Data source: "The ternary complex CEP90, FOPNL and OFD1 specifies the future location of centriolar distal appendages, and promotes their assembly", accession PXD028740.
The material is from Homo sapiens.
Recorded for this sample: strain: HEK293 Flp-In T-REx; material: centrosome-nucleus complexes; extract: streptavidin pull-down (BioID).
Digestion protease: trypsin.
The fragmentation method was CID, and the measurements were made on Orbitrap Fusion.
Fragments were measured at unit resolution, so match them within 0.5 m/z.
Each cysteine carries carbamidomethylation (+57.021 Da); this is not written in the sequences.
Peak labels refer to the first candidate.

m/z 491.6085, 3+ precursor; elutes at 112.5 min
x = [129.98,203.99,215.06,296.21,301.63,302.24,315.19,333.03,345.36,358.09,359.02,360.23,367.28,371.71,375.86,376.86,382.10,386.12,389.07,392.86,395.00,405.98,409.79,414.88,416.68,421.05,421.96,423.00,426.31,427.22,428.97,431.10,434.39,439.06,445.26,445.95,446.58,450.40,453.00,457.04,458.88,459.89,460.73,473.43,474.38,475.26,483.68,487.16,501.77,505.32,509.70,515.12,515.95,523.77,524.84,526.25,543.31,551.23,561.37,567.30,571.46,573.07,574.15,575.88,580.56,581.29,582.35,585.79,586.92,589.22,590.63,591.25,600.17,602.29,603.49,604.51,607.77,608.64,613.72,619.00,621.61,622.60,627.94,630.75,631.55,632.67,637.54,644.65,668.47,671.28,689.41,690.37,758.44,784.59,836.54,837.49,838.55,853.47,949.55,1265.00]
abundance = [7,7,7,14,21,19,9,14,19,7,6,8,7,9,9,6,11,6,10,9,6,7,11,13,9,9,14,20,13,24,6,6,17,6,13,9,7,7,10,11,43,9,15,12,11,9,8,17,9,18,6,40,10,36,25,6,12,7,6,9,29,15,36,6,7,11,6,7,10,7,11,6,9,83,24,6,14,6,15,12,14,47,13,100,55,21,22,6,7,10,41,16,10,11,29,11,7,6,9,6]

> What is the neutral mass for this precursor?
Multiplying (m/z − 1.00728) by 3 gives a neutral mass of 1471.804 Da.

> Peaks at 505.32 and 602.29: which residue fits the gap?
They sit 96.97 apart, and that matches proline (P) (residue mass 97.05).

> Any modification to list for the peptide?
Negative.

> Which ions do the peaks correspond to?
434.39 y4, 505.32 y5, 602.29 y6, 689.41 y7, 345.36 y7^2, 836.54 y8, 949.55 y9, 523.77 y10^2, 580.56 y11^2, 427.22 b4, 637.54 b6, 784.59 b7, 392.86 b7^2, 315.19 y3-H2O, 296.21 b3-H2O, 853.47 b8-H2O, 215.06 a2, 603.49 y6 iso1, 690.37 y7 iso1, 837.49 y8 iso1

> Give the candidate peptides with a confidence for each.
ELALPLFSPATASR [99%]

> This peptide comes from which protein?
Transcription initiation factor TFIID subunit 3 (TAF3, Q5VWG9), residues 660 to 673.